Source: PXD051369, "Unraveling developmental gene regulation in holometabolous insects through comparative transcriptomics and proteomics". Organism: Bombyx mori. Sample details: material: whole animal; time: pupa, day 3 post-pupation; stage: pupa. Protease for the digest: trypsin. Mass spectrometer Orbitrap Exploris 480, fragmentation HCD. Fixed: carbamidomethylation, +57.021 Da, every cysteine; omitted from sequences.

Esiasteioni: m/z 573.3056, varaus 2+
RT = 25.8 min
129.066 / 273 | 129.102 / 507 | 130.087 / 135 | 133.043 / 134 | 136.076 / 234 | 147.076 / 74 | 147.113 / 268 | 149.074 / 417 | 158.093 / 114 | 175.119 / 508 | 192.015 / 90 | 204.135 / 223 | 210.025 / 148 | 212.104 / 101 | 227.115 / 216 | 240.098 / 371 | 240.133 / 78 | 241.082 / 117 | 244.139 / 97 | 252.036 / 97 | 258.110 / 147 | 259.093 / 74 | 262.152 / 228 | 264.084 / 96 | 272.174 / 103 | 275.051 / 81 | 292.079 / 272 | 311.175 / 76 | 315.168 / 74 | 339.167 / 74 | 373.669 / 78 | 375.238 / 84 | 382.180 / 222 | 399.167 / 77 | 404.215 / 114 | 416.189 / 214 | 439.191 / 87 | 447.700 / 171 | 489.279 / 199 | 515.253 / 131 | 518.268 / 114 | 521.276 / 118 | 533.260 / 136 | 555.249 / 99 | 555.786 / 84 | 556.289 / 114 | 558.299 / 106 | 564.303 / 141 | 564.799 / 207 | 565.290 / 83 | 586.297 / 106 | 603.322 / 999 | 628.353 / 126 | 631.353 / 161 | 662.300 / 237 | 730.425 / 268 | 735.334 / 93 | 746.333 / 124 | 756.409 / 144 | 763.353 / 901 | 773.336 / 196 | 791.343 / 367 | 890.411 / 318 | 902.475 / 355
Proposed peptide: SRGDVLQQSR (prob. 99%)
Calculated mass: 1144.5949 Da
Error: +1.5 ppm
Matched intensity: 26%
Bond coverage: 7 of 9
Precursor neutral mass: 1144.597 Da
Order taken from the database: S1-R2, G3-D4
Ions assigned: 175.12: y1 | 262.15: y2 | 518.27: y4 | 631.35: y5 | 730.43: y6 | 902.48: y8 | 244.14: b2 | 416.19: b4 | 515.25: b5 | 628.35: b6 | 756.41: b7 | 158.09: y1-NH3 | 521.28: y9-NH3++ | 227.12: b2-NH3 | 399.17: b4-NH3 | 564.30: p-H2O++ | 564.80: p-NH3++
Probably mixed in: EQVEEEAEGK (2+, m/z 574.26): 147.11: y1 | 204.14: y2 | 258.11: b2 | 404.22: y4 | 533.26: y5 | 662.30: y6 | 791.34: y7 | 890.41: y8